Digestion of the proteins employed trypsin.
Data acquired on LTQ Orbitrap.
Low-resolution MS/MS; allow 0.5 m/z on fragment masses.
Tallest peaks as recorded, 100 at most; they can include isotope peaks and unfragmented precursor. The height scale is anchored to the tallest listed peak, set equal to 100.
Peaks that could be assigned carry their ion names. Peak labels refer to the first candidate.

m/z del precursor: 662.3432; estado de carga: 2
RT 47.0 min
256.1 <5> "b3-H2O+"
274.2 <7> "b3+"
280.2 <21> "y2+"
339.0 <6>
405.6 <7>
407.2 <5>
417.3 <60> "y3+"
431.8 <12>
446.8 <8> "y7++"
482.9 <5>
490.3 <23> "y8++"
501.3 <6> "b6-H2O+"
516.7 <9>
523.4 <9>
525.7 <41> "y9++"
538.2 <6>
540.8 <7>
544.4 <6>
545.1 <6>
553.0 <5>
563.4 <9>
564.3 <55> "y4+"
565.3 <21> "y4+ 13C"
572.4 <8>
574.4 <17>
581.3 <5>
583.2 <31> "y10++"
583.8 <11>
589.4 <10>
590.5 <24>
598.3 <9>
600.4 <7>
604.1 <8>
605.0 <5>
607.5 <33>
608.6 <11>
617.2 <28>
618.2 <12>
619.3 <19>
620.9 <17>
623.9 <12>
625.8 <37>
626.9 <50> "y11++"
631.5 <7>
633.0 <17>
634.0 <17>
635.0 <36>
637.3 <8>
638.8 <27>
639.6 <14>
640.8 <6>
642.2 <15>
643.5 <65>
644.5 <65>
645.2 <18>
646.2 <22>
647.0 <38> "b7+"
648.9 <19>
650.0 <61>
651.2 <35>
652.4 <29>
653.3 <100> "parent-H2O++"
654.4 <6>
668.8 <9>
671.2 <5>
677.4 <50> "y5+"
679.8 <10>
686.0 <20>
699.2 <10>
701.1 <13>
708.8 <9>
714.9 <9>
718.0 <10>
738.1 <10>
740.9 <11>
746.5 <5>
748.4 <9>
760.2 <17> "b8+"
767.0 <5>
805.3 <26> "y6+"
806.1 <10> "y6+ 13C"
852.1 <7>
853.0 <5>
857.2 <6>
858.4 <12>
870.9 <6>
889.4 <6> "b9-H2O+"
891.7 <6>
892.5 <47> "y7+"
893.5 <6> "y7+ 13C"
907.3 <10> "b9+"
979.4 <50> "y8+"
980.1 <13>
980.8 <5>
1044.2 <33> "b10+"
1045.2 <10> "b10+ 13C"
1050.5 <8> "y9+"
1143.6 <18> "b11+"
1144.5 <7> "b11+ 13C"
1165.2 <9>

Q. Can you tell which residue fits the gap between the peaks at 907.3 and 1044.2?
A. The observed gap, 136.9, agrees with the residue mass of histidine (H), 137.1.

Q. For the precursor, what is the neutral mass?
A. (m/z − 1.00728) × 2 = 1322.672 Da.

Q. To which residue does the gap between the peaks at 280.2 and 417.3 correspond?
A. The peaks are 137.1 apart, matching histidine (H) with residue mass 137.1.

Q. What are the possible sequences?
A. {"ASDASSQLFHVR[+6.0201]": "99%"}

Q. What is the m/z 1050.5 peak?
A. The peak at m/z 1050.5 belongs to y9+, i.e. the last 9 residues (ASSQLFHVR), charge 1+.

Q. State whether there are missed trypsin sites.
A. Zero missed sites.